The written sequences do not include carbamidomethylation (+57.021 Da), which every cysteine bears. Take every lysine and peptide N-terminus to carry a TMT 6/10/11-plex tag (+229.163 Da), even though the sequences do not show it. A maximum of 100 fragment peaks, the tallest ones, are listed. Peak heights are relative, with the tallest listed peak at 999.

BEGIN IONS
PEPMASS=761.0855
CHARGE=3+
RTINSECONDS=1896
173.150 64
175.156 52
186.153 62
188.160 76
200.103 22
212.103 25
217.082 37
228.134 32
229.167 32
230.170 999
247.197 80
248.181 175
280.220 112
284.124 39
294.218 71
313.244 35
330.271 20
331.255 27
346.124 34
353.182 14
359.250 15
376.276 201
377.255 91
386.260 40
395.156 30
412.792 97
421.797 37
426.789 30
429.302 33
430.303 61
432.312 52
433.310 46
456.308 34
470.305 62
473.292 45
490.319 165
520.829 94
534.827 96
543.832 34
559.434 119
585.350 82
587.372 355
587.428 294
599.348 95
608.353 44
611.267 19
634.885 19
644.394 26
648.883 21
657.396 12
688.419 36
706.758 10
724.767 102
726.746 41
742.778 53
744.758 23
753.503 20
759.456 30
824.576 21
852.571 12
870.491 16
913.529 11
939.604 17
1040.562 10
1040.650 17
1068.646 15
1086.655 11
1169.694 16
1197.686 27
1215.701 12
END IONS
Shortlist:
  KPS[+79.9663]VSEEVQATPNK	95%
Mods: phosphorylation on S3 | Chemical formula: C88[13C]12H169N21[15N]3O33P | Theoretical neutral mass: 2280.2335 Da | Precursor error: +0.5 ppm | Matched intensity: 59% | Backbone bonds with an ion: 6 of 13 | Species: Homo sapiens | Neutral mass: 2280.235 Da | Order not shown by the fragments: P2-Q9
Matched peaks: tag ion = 230.17; b1++ = 294.22; SEE internal = 346.12; y1-NH3 = 359.25; y1 = 376.28; b3-H3PO4++ = 377.26; b4-H3PO4++ = 426.79; b5-H3PO4++ = 470.31; y2-NH3 = 473.29; y2 = 490.32; b6-H3PO4++ = 534.83; a1 = 559.43; y3 = 587.37; b1 = 587.43; b7-H3PO4++ = 599.35; b8-H3PO4++ = 648.88; y4 = 688.42; b3-H3PO4 = 753.50; y5 = 759.46; b4-H3PO4 = 852.57; y6-NH3 = 870.49; b5-H3PO4 = 939.60; b6-H3PO4 = 1068.65; b7-H3PO4 = 1197.69

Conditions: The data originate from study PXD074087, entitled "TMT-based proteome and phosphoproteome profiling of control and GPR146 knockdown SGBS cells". This sample is of Homo sapiens origin. Recorded for this sample: strain: SGBS; material: preadipocyte cells; extract: TiO2-enriched phosphopeptides; multiplexed conditions: control and GPR146 knockdown, 3 replicates each. The digest was prepared with trypsin. The fragmentation method was HCD, and the measurements were made on Orbitrap Fusion Lumos.